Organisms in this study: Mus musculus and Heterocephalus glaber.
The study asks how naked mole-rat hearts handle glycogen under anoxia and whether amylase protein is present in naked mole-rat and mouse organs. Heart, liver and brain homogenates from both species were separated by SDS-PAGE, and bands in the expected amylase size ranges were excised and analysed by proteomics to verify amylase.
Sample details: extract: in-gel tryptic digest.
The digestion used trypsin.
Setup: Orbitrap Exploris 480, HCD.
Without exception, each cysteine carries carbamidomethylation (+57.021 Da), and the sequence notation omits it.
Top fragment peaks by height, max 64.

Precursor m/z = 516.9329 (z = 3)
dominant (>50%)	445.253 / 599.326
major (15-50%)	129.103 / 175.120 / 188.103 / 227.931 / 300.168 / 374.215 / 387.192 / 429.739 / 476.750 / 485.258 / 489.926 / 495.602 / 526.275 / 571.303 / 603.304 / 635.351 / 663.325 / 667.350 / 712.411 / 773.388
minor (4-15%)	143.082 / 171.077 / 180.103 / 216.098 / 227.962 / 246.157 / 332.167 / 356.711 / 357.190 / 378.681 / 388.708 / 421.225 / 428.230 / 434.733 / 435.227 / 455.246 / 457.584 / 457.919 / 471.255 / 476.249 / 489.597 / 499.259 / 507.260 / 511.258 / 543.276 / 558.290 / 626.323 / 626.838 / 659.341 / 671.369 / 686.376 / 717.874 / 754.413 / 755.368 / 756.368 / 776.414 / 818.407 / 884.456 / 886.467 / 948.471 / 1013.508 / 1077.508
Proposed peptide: NTKKEGDLM(+15.99)AAQAR (confidence 99%)
Mods: oxidation on M9
Theoretical neutral mass: 1547.7726 Da
Measured neutral mass: 1547.777 Da
Stretches of unproven order: G6-D7, M9-A10
Peak assignments:
143.082  internal AA
175.120  y(1)
188.103  a(2)
216.098  b(2)
246.157  y(2)
300.168  y(6)-CH4SO^2
332.167  y(6)^2
356.711  y(7)-CH4SO^2
357.190  y(3)-NH3
374.215  y(3)
378.681  b(7)-NH3^2
387.192  b(7)^2
388.708  y(7)^2
428.230  y(4)-NH3
434.733  b(8)-H2O^2
435.227  b(8)-NH3^2
445.253  y(4)
495.602  precursor-CH4SO^3
499.259  y(5)-NH3
511.258  precursor-NH3^3
571.303  y(11)-CH4SO^2
599.326  y(6)-CH4SO
603.304  y(11)^2
635.351  y(12)-CH4SO^2
663.325  y(6)
667.350  y(12)^2
712.411  y(7)-CH4SO
717.874  y(13)^2
755.368  b(7)-H2O
773.388  b(7)
776.414  y(7)
884.456  y(9)-CH4SO
886.467  b(8)
948.471  y(9)
1013.508  y(10)-CH4SO
1077.508  y(10)